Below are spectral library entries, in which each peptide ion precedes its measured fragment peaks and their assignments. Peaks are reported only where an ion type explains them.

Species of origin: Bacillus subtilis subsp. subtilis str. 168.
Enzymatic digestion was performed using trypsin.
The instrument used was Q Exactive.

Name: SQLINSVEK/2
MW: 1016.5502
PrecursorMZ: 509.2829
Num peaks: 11
129.1025 194 y1-H2O
130.0867 138 y1-NH3
147.1129 86 y1
199.0720 169 b2-NH3
216.0982 999 b2
276.1553 145 y2
329.1822 89 b3
462.2555 141 y4
576.2991 145 y5
689.3797 269 y6
802.4659 441 y7
How sure: almost certain

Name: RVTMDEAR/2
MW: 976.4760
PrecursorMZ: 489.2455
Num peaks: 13
112.0873 171 immonium R-NH3
157.1083 129 y1-H2O
158.0921 241 y1-NH3
175.1194 602 y1
229.1289 113 y2-NH3
246.1559 999 y2
375.1969 337 y3
586.2612 109 b5-NH3
603.2938 452 b5
722.3177 62 y6
732.3303 371 b6
821.3727 160 y7
977.4835 737 precursor
How sure: almost certain

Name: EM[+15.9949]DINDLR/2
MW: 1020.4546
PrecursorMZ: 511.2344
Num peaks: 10
102.0553 108 a1
175.1196 408 y1
230.0762 69 internal ND
259.0748 434 b2-H2O
288.2036 999 y2
374.1015 336 b3-H2O
403.2296 71 y3
517.2725 699 y4
630.3560 153 y5
745.3842 352 y6
How sure: almost certain

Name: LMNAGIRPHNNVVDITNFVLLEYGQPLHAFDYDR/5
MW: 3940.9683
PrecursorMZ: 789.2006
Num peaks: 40
101.0716 65 immonium Q
102.0548 42 immonium E
110.0718 93 immonium H
120.0810 999 immonium F
136.0755 194 immonium Y
175.1194 203 y1
185.1651 86 internal VL-CO
186.0881 69 internal NA
187.1456 37 internal IT-CO
199.1816 132 internal LL-CO
213.1605 96 internal VL
215.1397 83 internal IT
217.1382 84 a2
227.1770 93 internal LL
243.1355 74 internal LE
349.1517 79 y5-H2O^2
453.2124 157 y3
567.2770 86 y9^2
622.7878 47 y10-NH3^2
659.3531 89 b12^2
659.8212 59 y11^2
715.3051 36 y5
786.3463 186 y6
796.8510 34 y13-H2O^2
797.3701 41 y13-NH3^2
873.4652 86 b16^2
918.9500 174 y15^2
923.4148 144 y7
930.4828 275 b17^2
990.5368 33 b9
1133.5393 526 y9
1318.6385 39 y11
1481.6974 238 y12
1531.7936 349 b14
1610.7341 240 y13
1644.8728 131 b15
1723.8136 253 y14
1727.9103 151 b16-H2O
1841.9473 187 b17-H2O
2007.0527 329 b18
How sure: almost certain